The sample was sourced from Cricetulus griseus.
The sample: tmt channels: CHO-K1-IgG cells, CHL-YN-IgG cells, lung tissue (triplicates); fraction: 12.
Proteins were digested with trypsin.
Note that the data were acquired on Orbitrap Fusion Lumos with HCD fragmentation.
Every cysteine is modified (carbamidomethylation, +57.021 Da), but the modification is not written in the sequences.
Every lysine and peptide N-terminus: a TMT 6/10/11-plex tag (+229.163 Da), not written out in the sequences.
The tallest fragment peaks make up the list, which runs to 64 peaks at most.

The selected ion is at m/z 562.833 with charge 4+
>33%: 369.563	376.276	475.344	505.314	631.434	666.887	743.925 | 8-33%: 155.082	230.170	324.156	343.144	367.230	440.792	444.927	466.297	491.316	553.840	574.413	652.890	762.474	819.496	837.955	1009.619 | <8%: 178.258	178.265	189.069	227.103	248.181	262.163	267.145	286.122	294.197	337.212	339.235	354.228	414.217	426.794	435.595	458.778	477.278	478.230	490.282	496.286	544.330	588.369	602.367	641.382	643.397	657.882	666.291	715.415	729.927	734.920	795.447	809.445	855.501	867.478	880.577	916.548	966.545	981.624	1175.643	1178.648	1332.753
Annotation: 155.08 -> internal-PG, 189.07 -> internal-GM, 227.10 -> internal-EP, 230.17 -> whole tag, 262.16 -> b3++, 286.12 -> internal-PGM, 294.20 -> b4+++, 324.16 -> internal-EPP, 337.21 -> b5+++, 339.24 -> a1, 343.14 -> internal-PGMG, 367.23 -> b1, 369.56 -> b6+++, 376.28 -> y1, 440.79 -> b4++, 444.93 -> b8+++, 458.78 -> y7++, 466.30 -> b2, 475.34 -> y2, 477.28 -> b9+++, 478.23 -> internal-PPEPG, 496.29 -> b10+++, 505.31 -> b5++, 544.33 -> internal-GKE, 553.84 -> b6++, 574.41 -> y3, 602.37 -> b7++, 631.43 -> y4, 641.38 -> internal-GKEP, 643.40 -> internal-VGKE, 657.88 -> b8-H2O++, 666.89 -> b8++, 715.42 -> b9++, 734.92 -> b10-H2O++, 743.93 -> b10++, 762.47 -> y5, 809.45 -> b11++, 819.50 -> y6, 837.96 -> b12++, 880.58 -> b4, 916.55 -> y7, 981.62 -> a5, 1009.62 -> b5
Plausible peptides:
1. HVGKEPPEPGMGVVK (0.99)
Elemental formula: C93[13C]12H173N22[15N]3O26S | Cleavages seen: 14 of 14 | Neutral mass: 2247.303 Da